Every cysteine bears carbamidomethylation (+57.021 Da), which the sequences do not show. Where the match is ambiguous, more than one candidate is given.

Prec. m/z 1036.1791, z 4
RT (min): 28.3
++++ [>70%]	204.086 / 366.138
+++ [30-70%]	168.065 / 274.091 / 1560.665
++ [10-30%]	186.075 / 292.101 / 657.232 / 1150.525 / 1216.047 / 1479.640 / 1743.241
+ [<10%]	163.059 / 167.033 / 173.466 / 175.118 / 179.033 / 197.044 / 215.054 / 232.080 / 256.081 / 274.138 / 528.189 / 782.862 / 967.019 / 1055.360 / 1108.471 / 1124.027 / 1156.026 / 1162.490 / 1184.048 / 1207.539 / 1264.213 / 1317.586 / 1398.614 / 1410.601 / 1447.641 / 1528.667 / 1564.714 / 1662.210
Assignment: no confident match
Measured neutral mass: 4140.687 Da

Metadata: Digestion protease: trypsin. MS/MS fragmentation: HCD.